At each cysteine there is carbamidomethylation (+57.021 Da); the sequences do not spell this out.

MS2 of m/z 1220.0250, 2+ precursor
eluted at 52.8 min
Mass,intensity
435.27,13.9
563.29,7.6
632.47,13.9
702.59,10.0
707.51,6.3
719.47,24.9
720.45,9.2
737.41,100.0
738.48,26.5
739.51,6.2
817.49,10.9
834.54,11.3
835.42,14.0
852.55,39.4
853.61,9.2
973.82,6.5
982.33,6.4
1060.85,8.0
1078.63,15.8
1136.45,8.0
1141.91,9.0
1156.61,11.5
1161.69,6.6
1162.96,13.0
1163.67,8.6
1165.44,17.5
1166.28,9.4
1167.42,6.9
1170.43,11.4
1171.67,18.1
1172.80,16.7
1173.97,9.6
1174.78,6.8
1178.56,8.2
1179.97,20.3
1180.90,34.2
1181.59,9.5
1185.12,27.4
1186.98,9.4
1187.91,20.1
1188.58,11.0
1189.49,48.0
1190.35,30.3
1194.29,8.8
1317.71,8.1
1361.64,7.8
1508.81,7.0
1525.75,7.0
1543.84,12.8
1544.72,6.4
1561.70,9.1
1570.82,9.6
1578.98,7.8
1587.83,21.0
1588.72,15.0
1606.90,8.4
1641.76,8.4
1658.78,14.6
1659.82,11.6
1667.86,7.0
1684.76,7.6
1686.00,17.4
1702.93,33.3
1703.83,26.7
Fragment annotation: 435.27 y3, 563.29 y4, 632.47 y5-H2O, 719.47 y6-H2O, 720.45 y6-H2O isotope, 737.41 y6, 738.48 y6 isotope, 834.54 y7-H2O, 835.42 y7-NH3, 852.55 y7, 853.61 y7 isotope, 1078.63 y9, 1188.58 y10-H2O, 1361.64 b12, 1570.82 b14-NH3, 1578.98 y13-NH3, 1587.83 b14, 1588.72 b14 isotope, 1684.76 b15-H2O, 1702.93 b15, 1703.83 b15 isotope
Top candidate: NGGETSEMYLIQPEDSSKPYR + a calcium ion in place of two protons (+37.947 Da) (site open) (prob. 40%); else other (prob. 60%)
Measured neutral mass: 2438.035 Da

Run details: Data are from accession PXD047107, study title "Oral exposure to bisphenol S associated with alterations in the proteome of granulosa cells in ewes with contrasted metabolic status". Material from Ovis aries was analysed. Recorded for this sample: strain: Ile-de-France; material: granulosa cells from preovulatory follicles; fraction: gel band 2. Peptides were generated by digestion with trypsin. Measurements were performed with LTQ Orbitrap Velos as the instrument. The fragment scans are low resolution (about ±0.5 m/z).